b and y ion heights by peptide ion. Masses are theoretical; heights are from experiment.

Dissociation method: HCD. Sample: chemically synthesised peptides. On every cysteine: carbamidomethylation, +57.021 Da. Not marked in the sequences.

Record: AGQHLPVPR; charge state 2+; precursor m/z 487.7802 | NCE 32
```
129.07 = 30 "b2+"
175.12 = 40 "y1+"
257.12 = 20 "b3+"
272.17 = 110 "y2+"
359.72 = 140 "y6++"
371.24 = 20 "y3+"
394.18 = 190 "b4+"
452.26 = 50 "y8++"
468.29 = 1000 "y4+"
507.27 = 170 "b5+"
581.38 = 310 "y5+"
703.39 = 20 "b7+"
718.44 = 180 "y6+"
```

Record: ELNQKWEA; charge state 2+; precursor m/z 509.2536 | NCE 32
```
219.10 = 94 "y2+"
243.13 = 516 "b2+"
357.18 = 172 "b3+"
405.18 = 156 "y3+"
485.24 = 141 "b4+"
533.27 = 1000 "y4+"
661.33 = 266 "y5+"
775.37 = 875 "y6+"
799.41 = 516 "b6+"
928.45 = 188 "b7+"
```

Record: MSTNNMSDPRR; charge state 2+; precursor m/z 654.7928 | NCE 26
```
175.12 = 110 "y1+"
428.27 = 1000 "y3+"
545.76 = 40 "y9++"
548.21 = 50 "b5+"
589.27 = 40 "y10++"
679.25 = 50 "b6+"
881.31 = 450 "b8+"
1090.51 = 20 "y9+"
1134.47 = 40 "b10+"
```

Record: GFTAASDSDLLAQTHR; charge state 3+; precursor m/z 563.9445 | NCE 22
```
205.10 = 150 "b2+"
306.14 = 140 "b3+"
363.21 = 10 "y6++"
377.18 = 40 "b4+"
413.23 = 20 "y3+"
419.75 = 30 "y7++"
448.22 = 30 "b5+"
520.78 = 20 "y9++"
541.28 = 40 "y4+"
578.29 = 60 "y10++"
612.32 = 90 "y5+"
621.81 = 330 "y11++"
657.33 = 730 "y12++"
692.84 = 590 "y13++"
725.41 = 50 "y6+"
743.37 = 1000 "y14++"
838.49 = 10 "y7+"
```

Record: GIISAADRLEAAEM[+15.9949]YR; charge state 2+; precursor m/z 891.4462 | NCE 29
```
171.11 = 100 "b2+"
175.12 = 360 "y1+"
284.20 = 110 "b3+"
338.18 = 110 "y2+"
371.23 = 40 "b4+"
485.22 = 170 "y3+"
577.78 = 1000 "y9++"
685.30 = 50 "y5+"
756.33 = 200 "y6+"
784.43 = 120 "b8+"
885.38 = 120 "y7+"
998.46 = 60 "y8+"
1026.56 = 440 "b10+"
1097.59 = 60 "b11+"
1168.63 = 120 "b12+"
1297.67 = 450 "b13+"
1607.77 = 40 "b15+"
```